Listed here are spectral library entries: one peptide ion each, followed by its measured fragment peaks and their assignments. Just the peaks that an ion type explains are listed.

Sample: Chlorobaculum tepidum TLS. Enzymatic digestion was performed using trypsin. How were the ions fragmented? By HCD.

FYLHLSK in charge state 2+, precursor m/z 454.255
-----
216.1344/8 [y2-18]
234.1447/31 [y2]
242.6477/5 [y4(2+)]
283.1441/100 [a2]
299.1913/5 [y5(2+)]
311.1386/16 [b2]
329.2189/7 [y3-18]
338.1820/7 [HLS internal]
347.2286/36 [y3]
364.2346/42 [LHL internal]
380.7216/8 [y6(2+)]
414.2135/40 [YLH internal]
451.2665/12 [LHLS internal]
466.2762/8 [y4-18]
484.2875/49 [y4]
527.2975/10 [YLHL internal]
533.2870/4 [a4]
561.2818/5 [b4]
579.3615/7 [y5-18]
597.3716/56 [y5]
760.4340/31 [y6]
-----
Confidence: 99%

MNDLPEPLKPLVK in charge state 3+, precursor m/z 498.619
-----
183.1488/11 [LP-28 internal]
199.1073/37 [PE-28 internal]
201.1231/17 [DL-28 internal]
202.0819/8 [ND-28 internal]
211.1437/18 [LP internal]
218.0953/2 [a2]
227.1022/52 [PE internal]
228.1704/3 [y2-18]
229.0636/9 [b2-17]
229.1185/4 [DL internal]
230.0767/42 [ND internal]
242.1862/2 [LK internal]
246.0903/15 [b2]
246.1808/11 [y2]
310.2125/10 [PLV internal]
324.1555/4 [PEP internal]
326.1710/3 [DLP internal]
339.2385/24 [PLK internal]
340.1856/3 [LPE internal]
343.1606/18 [NDL internal]
344.0907/8 [b3-17]
361.1175/23 [b3]
397.7785/41 [y7(2+)]
437.2398/9 [LPEP internal]
438.3073/6 [y4-18]
446.2078/3 [a4]
453.2936/7 [y8-18(2+)]
456.3176/49 [y4]
474.2014/5 [b4]
510.8258/37 [y9(2+)]
549.3761/6 [PLKPL internal]
565.3336/7 [PEPLK internal]
567.3694/8 [y10(2+)]
584.4131/14 [y5]
624.8815/3 [y11(2+)]
648.4445/13 [PLKPLV internal]
673.3905/4 [y12-17(2+)]
681.9025/7 [y12(2+)]
697.4973/9 [y6]
794.5493/100 [y7]
923.5889/6 [y8]
1020.6440/54 [y9]
-----
Confidence: 99%